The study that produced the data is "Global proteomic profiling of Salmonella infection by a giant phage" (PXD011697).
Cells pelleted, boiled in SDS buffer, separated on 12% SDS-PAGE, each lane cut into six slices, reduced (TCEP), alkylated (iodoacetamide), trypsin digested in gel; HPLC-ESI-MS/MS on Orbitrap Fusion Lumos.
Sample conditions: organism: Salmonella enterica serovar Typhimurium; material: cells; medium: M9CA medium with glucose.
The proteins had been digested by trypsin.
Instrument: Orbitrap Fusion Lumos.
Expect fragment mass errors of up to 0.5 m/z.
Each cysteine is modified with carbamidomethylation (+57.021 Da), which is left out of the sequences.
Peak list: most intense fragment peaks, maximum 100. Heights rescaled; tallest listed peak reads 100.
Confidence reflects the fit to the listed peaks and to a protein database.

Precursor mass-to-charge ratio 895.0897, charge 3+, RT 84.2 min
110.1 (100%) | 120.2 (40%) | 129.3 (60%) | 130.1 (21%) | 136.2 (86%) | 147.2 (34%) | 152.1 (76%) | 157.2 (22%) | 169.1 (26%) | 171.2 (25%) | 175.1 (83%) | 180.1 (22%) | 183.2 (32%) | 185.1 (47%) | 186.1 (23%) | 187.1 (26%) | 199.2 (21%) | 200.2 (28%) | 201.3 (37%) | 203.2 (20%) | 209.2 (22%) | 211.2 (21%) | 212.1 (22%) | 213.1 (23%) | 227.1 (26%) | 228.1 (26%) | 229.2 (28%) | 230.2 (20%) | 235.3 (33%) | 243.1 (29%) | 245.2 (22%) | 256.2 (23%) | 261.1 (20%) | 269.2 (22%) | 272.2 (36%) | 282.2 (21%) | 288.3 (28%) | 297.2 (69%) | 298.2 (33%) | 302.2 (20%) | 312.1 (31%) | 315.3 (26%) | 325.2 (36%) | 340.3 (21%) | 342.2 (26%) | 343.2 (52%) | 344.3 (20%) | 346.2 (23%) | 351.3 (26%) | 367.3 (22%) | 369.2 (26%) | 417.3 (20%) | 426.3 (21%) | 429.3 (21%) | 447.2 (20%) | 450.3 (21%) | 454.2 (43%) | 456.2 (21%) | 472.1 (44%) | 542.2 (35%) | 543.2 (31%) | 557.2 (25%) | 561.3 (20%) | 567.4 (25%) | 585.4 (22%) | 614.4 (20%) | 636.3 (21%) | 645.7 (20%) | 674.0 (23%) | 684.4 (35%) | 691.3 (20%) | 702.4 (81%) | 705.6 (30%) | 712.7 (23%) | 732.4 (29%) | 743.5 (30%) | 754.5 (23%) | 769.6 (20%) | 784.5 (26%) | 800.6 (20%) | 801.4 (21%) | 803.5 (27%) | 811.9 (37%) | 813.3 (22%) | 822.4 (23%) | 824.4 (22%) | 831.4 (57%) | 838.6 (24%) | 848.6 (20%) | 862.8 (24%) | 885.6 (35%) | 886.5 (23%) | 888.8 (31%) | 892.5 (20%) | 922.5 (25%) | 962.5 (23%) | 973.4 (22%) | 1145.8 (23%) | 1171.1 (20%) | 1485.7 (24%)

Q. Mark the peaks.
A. {"y1 +R": 175.1, "y3 +IE": 417.3, "y3^2": 209.2, "y6 +PGM": 702.4, "y7 +V": 801.4, "y10 +SEQ": 1145.8, "y13 +PDQ": 1485.7, "y13^2": 743.5, "y14^2 +H": 811.9, "b3 +YYE": 456.2, "b7": 962.5, "b13^2": 813.3, "y1-H2O": 157.2, "imm. H": 110.1, "imm. F": 120.2, "imm. Y": 136.2}

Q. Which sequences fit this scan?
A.
- YYEIVFM(ox)VHPDQSEQVPGMIER (0.98)

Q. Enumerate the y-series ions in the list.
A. y1, y3, y6, y7, y10, y13 and y14.

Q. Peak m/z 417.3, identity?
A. mz=417.3; ion=y3; description=the last 3 residues (IER), charge 1+

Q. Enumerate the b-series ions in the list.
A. b3, b7 and b13.

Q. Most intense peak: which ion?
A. The ion imm. H gives the peak at m/z 110.1; it corresponds to the immonium ion of histidine.